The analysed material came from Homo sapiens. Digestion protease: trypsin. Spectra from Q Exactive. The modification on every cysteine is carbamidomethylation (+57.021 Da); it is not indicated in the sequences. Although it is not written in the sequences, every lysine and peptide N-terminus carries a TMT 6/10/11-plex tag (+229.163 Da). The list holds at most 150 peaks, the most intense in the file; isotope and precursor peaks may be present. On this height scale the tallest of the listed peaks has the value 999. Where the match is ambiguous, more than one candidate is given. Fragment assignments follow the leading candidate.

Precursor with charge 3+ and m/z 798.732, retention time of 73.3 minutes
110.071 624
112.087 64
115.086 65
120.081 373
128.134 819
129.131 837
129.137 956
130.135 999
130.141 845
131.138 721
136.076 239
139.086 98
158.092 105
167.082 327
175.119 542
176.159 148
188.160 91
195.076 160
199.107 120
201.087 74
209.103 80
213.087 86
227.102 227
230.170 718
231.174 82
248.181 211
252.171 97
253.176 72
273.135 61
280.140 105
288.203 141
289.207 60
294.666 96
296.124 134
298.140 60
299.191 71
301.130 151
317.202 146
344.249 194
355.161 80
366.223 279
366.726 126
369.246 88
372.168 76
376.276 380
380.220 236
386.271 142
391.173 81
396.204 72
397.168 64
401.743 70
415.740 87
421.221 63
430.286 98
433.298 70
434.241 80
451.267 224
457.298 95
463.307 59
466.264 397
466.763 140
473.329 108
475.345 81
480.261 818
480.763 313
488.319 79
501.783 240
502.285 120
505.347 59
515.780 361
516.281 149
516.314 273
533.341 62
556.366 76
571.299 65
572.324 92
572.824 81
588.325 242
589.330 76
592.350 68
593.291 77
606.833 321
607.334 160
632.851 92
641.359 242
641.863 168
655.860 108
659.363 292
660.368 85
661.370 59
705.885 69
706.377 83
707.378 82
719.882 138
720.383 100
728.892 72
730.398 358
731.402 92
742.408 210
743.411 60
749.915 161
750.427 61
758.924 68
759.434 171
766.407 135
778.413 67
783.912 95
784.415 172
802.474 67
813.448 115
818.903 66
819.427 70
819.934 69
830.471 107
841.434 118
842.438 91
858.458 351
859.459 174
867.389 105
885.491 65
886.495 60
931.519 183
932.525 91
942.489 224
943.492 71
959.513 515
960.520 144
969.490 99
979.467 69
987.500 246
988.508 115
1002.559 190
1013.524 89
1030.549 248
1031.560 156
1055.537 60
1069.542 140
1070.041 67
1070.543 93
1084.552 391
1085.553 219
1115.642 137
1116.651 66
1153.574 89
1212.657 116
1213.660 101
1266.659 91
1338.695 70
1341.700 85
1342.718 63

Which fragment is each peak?
175.119 is y1 +R | 288.203 is y2 +L | 451.267 is y3 +Y | 588.325 is y4 +H | 294.666 is y4++ | 659.363 is y5 +A | 730.398 is y6 +A | 858.458 is y7 +Q | 987.500 is y8 +E | 1084.552 is y9 +P | 386.271 is b1 +R | 533.341 is b2 +F | 759.434 is b4 +PE | 380.220 is b4++ | 830.471 is b5 +A | 415.740 is b5++ | 959.513 is b6 +E | 480.261 is b6++ | 1030.549 is b7 +A | 515.780 is b7++ | 572.324 is b8++ +L | 158.092 is y1-NH3 | 434.241 is y3-NH3 | 571.299 is y4-NH3 | 841.434 is y7-NH3 | 421.221 is y7-NH3++ | 969.490 is y8-H2O | 1153.574 is y10-H3PO4 | 1266.659 is y11-H3PO4 | 516.314 is b2-NH3 | 742.408 is b4-NH3 | 813.448 is b5-NH3 | 942.489 is b6-NH3 | 1013.524 is b7-NH3 | 1212.657 is b9-H3PO4 | 606.833 is b9-H3PO4++ | 719.882 is b11-H3PO4++ | 783.912 is b12-H3PO4++ | 819.427 is b13-H3PO4++ | 505.347 is a2 | 802.474 is a5 | 931.519 is a6 | 1002.559 is a7 | 199.107 is int(PE-CO) | 201.087 is int(EA) | 209.103 is int(AH) | 227.102 is int(PE) | 273.135 is int(HY-CO) | 280.140 is int(AAH) | 298.140 is int(PEA) | 301.130 is int(HY) | 355.161 is int(PEQ) | 372.168 is int(AHY) | 110.071 is Imm-H | 112.087 is Imm-R-NH3 | 120.081 is Imm-F | 136.076 is Imm-Y | 230.170 is intact tag | 128.134 is reporter | 129.131 is reporter | 129.137 is reporter | 130.135 is reporter | 130.141 is reporter | 131.138 is reporter | 231.174 is intact tag iso1 | 289.207 is y2 iso1 | 480.763 is b6++ iso1 | 516.281 is b7++ iso1 | 572.824 is b8++ iso1 | 589.330 is y4 iso1 | 607.334 is b9-H3PO4++ iso1 | 660.368 is y5 iso1 | 661.370 is y5 iso2 | 720.383 is b11-H3PO4++ iso1 | 731.402 is y6 iso1 | 743.411 is b4-NH3 iso1 | 784.415 is b12-H3PO4++ iso1 | 819.934 is b13-H3PO4++ iso1 | 842.438 is y7-NH3 iso1 | 859.459 is y7 iso1 | 932.525 is a6 iso1 | 943.492 is b6-NH3 iso1 | 960.520 is b6 iso1 | 988.508 is y8 iso1 | 1031.560 is b7 iso1 | 1085.553 is y9 iso1 | 1213.660 is b9-H3PO4 iso1

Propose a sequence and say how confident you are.
1. RFPEAEALS(ph)PEQAAHYLR (99%)

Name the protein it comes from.
DNA excision repair protein ERCC-6-like (ERCC6L, Q2NKX8), residues 6 to 23.

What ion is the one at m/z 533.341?
The annotation at m/z 533.341 is b2, which stands for the first 2 residues (RF), charge 1+.

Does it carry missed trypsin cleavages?
It contains 1, located after R1.

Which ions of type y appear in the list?
y1, y2, y3, y4, y5, y6, y7, y8 and y9.